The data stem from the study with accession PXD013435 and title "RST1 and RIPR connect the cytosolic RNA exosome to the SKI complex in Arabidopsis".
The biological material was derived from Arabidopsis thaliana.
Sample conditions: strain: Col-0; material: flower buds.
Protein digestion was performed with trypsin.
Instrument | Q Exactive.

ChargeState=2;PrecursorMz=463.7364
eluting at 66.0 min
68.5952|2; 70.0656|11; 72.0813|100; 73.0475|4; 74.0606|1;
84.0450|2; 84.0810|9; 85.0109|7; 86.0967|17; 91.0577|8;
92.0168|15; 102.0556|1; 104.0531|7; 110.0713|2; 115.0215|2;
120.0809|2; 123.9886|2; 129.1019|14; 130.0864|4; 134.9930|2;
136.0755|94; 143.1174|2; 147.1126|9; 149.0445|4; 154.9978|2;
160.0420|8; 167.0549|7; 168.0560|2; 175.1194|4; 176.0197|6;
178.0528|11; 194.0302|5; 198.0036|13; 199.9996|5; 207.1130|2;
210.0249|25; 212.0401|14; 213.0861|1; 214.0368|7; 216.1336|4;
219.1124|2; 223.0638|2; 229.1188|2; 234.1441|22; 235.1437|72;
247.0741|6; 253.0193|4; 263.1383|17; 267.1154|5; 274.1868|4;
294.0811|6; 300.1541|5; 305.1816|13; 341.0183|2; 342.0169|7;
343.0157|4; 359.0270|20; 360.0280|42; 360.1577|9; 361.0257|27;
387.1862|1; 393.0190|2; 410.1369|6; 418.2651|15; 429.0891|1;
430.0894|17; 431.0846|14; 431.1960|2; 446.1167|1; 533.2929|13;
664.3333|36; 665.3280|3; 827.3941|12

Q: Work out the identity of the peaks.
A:
147.1126,y1
234.1441,y2
305.1816,y3
418.2651,y4
533.2929,y5
664.3333,y6
827.3941,y7
263.1383,b2
129.1019,y1-H2O
130.0864,y1-NH3
216.1336,y2-H2O
235.1437,a2
229.1188,DL internal
247.0741,MD internal
300.1541,DLA internal
360.1577,MDL internal
387.1862,DLAS internal
410.1369,YMD internal
431.1960,MDLA internal
72.0813,imm(V)
84.0810,imm(K-NH3)
86.0967,imm(L/I)
104.0531,imm(M)
136.0755,imm(Y)

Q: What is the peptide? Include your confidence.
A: VYMDLASK, 0.99

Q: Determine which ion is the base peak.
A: The ion imm(V) accounts for m/z 72.0813: the immonium ion of valine.

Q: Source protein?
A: Protein NBR1 homolog (NBR1, Q9SB64), residues 140 to 147; number of other genes with the same peptide: 2.